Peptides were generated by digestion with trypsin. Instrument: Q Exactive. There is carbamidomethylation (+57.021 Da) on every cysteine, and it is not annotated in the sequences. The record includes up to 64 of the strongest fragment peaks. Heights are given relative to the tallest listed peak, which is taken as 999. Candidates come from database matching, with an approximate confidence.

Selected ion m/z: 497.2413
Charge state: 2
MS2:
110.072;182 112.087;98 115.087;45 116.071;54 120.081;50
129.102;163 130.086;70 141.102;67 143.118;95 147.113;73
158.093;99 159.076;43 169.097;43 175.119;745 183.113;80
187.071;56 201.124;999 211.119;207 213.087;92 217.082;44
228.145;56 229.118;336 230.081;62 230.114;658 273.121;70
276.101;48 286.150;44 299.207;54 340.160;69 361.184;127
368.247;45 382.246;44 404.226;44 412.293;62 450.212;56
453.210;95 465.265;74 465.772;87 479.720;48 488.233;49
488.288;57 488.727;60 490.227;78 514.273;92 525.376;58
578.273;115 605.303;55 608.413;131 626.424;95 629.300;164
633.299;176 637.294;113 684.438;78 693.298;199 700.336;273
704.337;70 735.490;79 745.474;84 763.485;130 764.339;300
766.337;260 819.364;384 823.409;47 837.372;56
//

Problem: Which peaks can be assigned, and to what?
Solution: R-NH3 immonium = 112.087, F immonium = 120.081, y1-NH3 = 158.093, y1 = 175.119, b2-NH3 = 211.119, b2 = 228.145, y2-NH3 = 273.121, b3-NH3 = 340.160, y3 = 361.184, y7-NH3(2+) = 453.210, precursor-H2O(2+) = 488.233, precursor-NH3(2+) = 488.727, y4 = 490.227, a5 = 605.303, b5 = 633.299, y5 = 637.294, b6 = 704.337, y6 = 766.337, b7 = 819.364

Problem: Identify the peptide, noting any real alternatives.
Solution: {"AREFEADR": 0.99}

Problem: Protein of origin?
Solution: Protease HtpX homolog (htpX, Q2T2A9, Burkholderia thailandensis), residues 200 to 207.

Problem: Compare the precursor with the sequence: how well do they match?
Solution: Error in ppm: +0.5 (calculated m/z 497.2411).

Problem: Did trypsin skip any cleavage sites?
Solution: The sequence shows 1: after R2.

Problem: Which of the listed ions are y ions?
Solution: y1, y3, y4, y5 and y6.